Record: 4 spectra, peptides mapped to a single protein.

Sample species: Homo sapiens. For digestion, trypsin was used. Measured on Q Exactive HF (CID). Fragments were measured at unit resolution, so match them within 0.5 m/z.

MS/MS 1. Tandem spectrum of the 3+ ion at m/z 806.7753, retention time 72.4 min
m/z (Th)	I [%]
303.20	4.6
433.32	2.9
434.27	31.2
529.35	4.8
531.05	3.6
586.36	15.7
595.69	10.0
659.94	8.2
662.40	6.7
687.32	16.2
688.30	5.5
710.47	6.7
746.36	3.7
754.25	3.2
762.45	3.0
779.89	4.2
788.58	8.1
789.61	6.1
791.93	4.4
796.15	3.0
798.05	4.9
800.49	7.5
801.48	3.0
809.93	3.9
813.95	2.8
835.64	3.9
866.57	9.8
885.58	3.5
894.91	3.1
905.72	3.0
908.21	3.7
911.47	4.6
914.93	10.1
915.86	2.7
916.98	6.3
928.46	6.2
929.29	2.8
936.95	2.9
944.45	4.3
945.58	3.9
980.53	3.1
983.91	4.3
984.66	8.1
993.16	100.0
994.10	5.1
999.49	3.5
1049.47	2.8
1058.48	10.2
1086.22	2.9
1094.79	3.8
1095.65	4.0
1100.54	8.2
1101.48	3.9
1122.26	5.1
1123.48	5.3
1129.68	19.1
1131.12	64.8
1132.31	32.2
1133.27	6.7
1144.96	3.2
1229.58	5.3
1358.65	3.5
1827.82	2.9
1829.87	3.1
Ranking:
1) [TMTpro]-EPPK[TMTpro]EETAQLTGPEAGR	99%
Explained peaks: 993.16 = y16++; 434.27 = b1; 687.32 = y7; 586.36 = y6; 1058.48 = b14++; 595.69 = b5++; 866.57 = b10++; 659.94 = b6++; 1100.54 = y11; 800.49 = y8; 710.47 = b7++; 916.98 = b11++; 928.46 = y9; 688.30 = y7 13C; 1229.58 = y12; 529.35 = y5; 911.47 = y9-NH3; 303.20 = y3; 944.45 = y15++; 1101.48 = y11 13C; 809.93 = b9++; 999.49 = y10; 1358.65 = y13; 801.48 = y8 13C; 929.29 = y9 13C

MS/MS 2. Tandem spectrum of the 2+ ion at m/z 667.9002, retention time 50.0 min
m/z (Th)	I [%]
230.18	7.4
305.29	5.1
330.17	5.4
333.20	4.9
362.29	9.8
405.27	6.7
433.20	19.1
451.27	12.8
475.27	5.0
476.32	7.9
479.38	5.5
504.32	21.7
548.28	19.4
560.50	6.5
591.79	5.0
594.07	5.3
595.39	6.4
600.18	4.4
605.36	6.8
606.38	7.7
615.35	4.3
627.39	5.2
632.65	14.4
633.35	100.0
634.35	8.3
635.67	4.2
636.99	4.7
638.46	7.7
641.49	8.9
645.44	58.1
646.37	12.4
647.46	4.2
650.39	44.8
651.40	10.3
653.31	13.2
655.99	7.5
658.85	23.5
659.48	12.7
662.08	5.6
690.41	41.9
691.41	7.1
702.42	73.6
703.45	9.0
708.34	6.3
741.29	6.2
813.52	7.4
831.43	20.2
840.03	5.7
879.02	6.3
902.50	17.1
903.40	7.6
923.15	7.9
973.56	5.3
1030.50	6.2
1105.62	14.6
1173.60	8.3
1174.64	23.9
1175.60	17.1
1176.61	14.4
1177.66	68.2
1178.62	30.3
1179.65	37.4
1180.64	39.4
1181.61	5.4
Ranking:
1) [TMTpro]-GAAEGPPK[TMTpro]	99%
Explained peaks: 633.35 = b4; 702.42 = y4; 645.44 = y3; 690.41 = b5; 658.85 = precursor-H2O++; 504.32 = b3; 831.43 = y5; 548.28 = y2; 433.20 = b2; 902.50 = y6; 451.27 = y1; 646.37 = y3 13C; 362.29 = b1; 703.45 = y4 13C; 634.35 = b4 13C; 476.32 = a3; 903.40 = y6 13C; 813.52 = y5-H2O; 691.41 = b5 13C; 605.36 = a4; 405.27 = a2; 973.56 = y7; 627.39 = y3-H2O; 615.35 = b4-H2O

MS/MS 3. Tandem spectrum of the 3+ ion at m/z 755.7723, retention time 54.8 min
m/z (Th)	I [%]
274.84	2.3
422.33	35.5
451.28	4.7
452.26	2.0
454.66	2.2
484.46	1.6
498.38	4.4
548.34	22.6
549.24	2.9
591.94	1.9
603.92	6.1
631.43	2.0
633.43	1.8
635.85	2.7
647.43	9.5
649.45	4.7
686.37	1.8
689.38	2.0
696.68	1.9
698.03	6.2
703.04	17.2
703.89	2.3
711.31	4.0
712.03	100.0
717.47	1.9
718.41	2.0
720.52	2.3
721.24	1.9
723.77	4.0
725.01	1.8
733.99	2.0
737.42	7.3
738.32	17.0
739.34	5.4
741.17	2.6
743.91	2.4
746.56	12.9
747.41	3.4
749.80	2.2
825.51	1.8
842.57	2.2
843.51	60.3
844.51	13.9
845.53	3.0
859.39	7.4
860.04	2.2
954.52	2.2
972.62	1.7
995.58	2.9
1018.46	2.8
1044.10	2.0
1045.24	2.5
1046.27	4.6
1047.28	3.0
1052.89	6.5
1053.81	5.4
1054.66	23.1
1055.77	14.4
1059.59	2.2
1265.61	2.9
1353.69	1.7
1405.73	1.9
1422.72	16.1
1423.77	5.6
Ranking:
1) [TMTpro]-K[TMTpro]GNSPNSEPPTPK[TMTpro]	99%
Explained peaks: 712.03 = b8++; 843.51 = y5; 422.33 = y5++; 548.34 = y2; 703.04 = b8-H2O++; 1422.72 = b8; 844.51 = y5 13C; 746.56 = y4; 647.43 = b7++; 859.39 = b11++; 737.42 = b1; 603.92 = b6++; 1423.77 = b8 13C; 649.45 = y3; 451.28 = y1; 498.38 = b4++; 747.41 = y4 13C; 549.24 = y2 13C; 995.58 = b4; 635.85 = y9++; 274.84 = y2++; 954.52 = y6-H2O; 1059.59 = y7; 972.62 = y6

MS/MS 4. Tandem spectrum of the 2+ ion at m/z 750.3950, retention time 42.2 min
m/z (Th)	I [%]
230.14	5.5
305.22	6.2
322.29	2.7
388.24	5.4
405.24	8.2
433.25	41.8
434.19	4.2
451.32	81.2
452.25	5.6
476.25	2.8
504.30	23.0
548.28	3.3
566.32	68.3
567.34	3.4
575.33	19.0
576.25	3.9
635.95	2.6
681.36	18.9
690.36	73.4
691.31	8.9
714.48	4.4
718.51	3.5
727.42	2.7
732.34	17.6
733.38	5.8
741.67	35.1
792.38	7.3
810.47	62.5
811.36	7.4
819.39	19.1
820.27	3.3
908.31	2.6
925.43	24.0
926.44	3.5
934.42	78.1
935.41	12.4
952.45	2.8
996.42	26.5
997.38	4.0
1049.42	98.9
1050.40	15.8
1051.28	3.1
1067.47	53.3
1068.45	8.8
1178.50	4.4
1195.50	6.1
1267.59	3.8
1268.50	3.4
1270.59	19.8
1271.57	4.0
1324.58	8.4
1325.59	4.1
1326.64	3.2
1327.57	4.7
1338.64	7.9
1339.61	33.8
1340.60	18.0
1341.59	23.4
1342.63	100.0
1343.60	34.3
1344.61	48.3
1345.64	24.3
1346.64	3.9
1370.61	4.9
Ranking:
1) [TMTpro]-QAADEDDK[TMTpro]	99%
Explained peaks: 1049.42 = b7; 451.32 = y1; 934.42 = b6; 690.36 = b4; 566.32 = y2; 810.47 = y4; 1067.47 = y7; 433.25 = b1; 741.67 = precursor-H2O++; 996.42 = y6; 925.43 = y5; 504.30 = b2; 819.39 = b5; 575.33 = b3; 681.36 = y3; 1050.40 = b7 13C; 935.41 = b6 13C; 691.31 = b4 13C; 1068.45 = y7 13C; 405.24 = a1; 811.36 = y4 13C; 792.38 = y4-H2O; 452.25 = y1 13C; 997.38 = y6 13C; 576.25 = b3 13C; 926.44 = y5 13C; 567.34 = y2 13C; 820.27 = b5 13C; 548.28 = y2-H2O; 476.25 = a2; 908.31 = y5-NH3

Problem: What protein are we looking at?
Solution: Protein PRRC2A (PRRC2A, P48634).